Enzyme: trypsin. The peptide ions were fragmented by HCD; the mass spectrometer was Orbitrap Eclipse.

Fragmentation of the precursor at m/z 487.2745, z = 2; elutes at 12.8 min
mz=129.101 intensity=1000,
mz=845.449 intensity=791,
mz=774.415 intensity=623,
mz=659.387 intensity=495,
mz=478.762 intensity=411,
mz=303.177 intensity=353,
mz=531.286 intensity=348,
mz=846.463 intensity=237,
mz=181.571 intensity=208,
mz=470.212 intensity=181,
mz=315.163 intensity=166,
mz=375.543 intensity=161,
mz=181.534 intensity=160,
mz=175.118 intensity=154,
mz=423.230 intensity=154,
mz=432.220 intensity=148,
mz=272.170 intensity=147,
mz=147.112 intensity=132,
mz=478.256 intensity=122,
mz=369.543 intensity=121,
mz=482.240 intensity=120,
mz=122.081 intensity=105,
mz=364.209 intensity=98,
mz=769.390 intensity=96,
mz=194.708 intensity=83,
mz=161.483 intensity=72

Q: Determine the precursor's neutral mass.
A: 972.534 Da, calculated as (m/z − 1.00728) × 2.

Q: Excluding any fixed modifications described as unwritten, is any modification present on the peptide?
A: No modification to report.

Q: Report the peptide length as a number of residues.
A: It contains 8 residues.

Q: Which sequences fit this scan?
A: KADKVEQR, 99%

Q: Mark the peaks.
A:
y1	175.118
y2	303.177
b3	315.163
y7++	423.230
y3	432.220
precursor-NH3++	478.762
y4	531.286
y5	659.387
y6	774.415
y7	845.449

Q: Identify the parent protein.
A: T-complex protein 1 subunit eta (CCT7, Q99832), residues 145 to 152.

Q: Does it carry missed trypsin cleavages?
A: Yes; the enzyme missed 2, after K1 and K4.